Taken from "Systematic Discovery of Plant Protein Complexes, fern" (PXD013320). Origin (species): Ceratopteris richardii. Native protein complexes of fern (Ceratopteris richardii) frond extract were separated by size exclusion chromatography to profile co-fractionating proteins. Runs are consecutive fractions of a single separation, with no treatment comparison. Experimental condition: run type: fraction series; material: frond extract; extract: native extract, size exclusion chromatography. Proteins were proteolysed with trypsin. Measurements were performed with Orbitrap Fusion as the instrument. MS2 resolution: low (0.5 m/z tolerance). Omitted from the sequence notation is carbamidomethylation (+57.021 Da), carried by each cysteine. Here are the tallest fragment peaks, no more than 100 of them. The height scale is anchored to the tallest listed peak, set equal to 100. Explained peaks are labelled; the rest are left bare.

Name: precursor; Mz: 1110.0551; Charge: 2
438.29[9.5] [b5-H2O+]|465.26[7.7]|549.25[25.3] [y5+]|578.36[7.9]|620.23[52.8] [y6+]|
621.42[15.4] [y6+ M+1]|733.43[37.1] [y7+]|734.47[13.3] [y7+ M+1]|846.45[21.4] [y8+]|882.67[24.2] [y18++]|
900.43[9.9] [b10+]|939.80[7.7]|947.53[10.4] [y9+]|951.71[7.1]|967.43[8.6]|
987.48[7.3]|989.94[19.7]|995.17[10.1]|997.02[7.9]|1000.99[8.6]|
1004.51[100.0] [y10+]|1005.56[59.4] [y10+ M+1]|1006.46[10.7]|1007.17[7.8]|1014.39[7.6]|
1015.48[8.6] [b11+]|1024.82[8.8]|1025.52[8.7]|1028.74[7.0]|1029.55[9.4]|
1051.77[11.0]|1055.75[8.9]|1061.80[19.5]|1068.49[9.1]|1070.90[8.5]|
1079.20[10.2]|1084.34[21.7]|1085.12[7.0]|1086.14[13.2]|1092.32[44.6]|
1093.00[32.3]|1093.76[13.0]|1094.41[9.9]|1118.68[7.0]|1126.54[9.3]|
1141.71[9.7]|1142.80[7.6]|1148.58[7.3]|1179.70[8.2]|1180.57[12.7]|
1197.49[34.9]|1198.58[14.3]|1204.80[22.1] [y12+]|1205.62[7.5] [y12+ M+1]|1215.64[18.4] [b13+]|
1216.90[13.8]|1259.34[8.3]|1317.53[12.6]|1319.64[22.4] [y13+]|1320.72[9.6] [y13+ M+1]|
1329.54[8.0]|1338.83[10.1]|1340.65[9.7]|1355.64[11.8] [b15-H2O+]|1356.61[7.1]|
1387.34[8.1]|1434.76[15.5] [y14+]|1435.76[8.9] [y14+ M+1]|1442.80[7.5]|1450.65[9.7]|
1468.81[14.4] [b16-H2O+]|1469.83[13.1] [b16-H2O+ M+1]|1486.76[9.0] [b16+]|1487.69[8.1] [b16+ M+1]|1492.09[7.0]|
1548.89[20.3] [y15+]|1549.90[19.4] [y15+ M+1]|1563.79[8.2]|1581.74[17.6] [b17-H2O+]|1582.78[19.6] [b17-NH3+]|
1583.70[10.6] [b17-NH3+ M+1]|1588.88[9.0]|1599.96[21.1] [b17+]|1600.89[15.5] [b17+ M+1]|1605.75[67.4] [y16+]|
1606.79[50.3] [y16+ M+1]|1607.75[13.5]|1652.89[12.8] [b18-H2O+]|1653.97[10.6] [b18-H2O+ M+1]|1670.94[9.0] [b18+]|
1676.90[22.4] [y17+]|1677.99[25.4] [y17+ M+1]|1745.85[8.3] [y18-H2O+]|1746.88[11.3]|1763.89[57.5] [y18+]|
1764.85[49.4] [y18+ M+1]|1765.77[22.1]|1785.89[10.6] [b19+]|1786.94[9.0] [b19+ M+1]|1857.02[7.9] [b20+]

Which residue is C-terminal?
Lysine, symbol K.

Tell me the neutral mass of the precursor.
2218.096 Da, calculated as (m/z − 1.00728) × 2.

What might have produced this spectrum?
AVATISAGNDDSIGTLIADATDK
ID confidence: confident, 99%

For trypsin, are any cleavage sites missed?
It has none.